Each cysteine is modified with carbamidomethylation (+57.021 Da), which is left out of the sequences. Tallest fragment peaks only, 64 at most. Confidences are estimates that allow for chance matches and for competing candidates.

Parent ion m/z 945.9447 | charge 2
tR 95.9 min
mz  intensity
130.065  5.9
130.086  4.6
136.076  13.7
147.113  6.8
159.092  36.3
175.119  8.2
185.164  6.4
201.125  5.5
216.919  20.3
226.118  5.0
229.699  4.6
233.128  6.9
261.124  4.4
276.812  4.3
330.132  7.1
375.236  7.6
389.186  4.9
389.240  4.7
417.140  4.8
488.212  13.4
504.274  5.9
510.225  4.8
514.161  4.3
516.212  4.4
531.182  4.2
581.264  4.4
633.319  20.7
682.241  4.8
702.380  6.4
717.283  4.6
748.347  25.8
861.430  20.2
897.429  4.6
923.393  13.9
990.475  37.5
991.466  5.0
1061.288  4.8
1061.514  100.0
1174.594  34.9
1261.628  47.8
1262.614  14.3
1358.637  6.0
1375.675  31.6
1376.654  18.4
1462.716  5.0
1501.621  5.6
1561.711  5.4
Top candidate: VN(deam)DWNSIAEIDEESIR
Conf.: 95%
Competing matches: nothing close
Modifications: deamidation on N2 | Formula: C80H123N21O32 | Theoretical neutral mass: 1889.8643 Da | Intensity explained: 69% | Bonds covered: 12 of 15 | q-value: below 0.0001 | From protein: Formate acetyltransferase (pfl, Q59934) | Residues: 198-213 | Protein's organism: Streptococcus mutans
Annotation:
* 159.092 = immonium W
* 175.119 = y1
* 201.125 = internal-SI
* 330.132 = b3
* 375.236 = y3
* 417.140 = internal-N(deam)DW
* 488.212 = a4
* 504.274 = y4
* 516.212 = b4
* 531.182 = internal-N(deam)DWN
* 633.319 = y5
* 717.283 = b6
* 748.347 = y6
* 861.430 = y7
* 990.475 = y8
* 1061.514 = y9
* 1174.594 = y10
* 1261.628 = y11
* 1358.637 = y12-NH3
* 1375.675 = y12

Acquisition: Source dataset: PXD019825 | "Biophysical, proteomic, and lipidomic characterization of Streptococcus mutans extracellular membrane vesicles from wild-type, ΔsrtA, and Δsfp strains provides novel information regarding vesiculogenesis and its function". organism=Streptococcus mutans serotype C. Conditions of this sample: material: cytoplasmic membrane; medium: Terleckyj defined medium; genotype: srtA deletion. Protein digestion was performed with trypsin. Spectra from Q Exactive HF.